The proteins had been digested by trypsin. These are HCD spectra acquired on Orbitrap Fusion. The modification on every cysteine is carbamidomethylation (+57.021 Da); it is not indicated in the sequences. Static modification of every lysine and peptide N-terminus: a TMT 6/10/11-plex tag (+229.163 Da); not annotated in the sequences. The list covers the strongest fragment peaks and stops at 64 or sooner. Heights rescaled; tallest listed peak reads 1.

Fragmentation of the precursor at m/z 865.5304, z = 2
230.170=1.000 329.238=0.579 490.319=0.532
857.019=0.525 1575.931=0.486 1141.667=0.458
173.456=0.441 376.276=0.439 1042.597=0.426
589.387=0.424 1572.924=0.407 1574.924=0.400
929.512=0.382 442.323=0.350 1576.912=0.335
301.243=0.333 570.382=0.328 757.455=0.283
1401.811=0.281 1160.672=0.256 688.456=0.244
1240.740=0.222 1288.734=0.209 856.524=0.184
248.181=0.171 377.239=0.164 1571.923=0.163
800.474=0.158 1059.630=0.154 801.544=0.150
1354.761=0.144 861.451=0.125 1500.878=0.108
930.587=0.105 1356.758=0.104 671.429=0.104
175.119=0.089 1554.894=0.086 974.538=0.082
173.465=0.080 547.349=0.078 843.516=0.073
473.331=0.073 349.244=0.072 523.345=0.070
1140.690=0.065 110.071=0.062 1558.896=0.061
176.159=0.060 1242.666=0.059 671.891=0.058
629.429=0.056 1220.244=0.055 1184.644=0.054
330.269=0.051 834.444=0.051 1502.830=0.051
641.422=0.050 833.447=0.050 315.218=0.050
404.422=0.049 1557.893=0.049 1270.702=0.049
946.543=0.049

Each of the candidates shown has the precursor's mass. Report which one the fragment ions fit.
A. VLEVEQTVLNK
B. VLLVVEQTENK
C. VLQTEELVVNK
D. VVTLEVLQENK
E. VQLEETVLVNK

Option: C; peptide: VLQTEELVVNK.

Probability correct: 99%
Marked peaks: 230.17 (intact tag); 301.24 (a1); 329.24 (b1); 376.28 (y1); 442.32 (b2); 490.32 (y2); 570.38 (b3); 589.39 (y3); 671.43 (b4); 688.46 (y4); 800.47 (b5); 801.54 (y5); 856.52 (precursor-H2O 2+); 857.02 (precursor-NH3 2+); 929.51 (b6); 930.59 (y6); 1042.60 (b7); 1059.63 (y7); 1141.67 (b8); 1160.67 (y8); 1240.74 (b9); 1288.73 (y9); 1401.81 (y10)